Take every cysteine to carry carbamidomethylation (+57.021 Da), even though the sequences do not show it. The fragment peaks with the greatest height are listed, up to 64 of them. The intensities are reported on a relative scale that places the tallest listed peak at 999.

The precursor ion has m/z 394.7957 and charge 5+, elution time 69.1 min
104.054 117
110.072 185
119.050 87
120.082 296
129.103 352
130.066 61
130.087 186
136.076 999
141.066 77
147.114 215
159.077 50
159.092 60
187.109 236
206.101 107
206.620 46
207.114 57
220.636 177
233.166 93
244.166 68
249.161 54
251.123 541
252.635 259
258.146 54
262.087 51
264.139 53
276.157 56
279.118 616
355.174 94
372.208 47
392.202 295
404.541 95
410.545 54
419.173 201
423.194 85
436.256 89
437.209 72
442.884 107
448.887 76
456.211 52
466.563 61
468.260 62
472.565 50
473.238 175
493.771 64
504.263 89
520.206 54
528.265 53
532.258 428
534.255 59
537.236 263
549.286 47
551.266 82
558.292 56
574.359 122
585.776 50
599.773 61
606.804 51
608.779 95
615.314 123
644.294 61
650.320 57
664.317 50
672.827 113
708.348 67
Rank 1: MFLYADNEDRAGRFHK
How sure: confident
Molecular formula: C87H128N26O25S
Explained intensity: 53%
Backbone bonds with an ion: 9 of 15
Protein: Vacuolar protein sorting-associated protein VTA1 homolog (VTA1, Q9NP79)
Residues: 97-112
Taxon: Homo sapiens
Order not fixed by the main ion series: M1-F2, R10-H15
Peak labels:
104.054  imm(M)
110.072  imm(H)
120.082  imm(F)
129.103  y1-H2O
130.087  y1-NH3
136.076  imm(Y)
147.114  y1
251.123  a2
279.118  b2
392.202  b3
410.545  y10^3
436.256  y7^2
448.887  y11^3
472.565  y12^3
493.771  y8^2
549.286  y9-H2O^2
558.292  y9^2
606.804  y10-NH3^2
615.314  y10^2
664.317  y11-NH3^2
672.827  y11^2
708.348  y12^2

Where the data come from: Sample origin: Homo sapiens. The sample: method: Q Exactive, LC-MS/MS. Proteins were proteolysed with trypsin. Ions fragmented via HCD.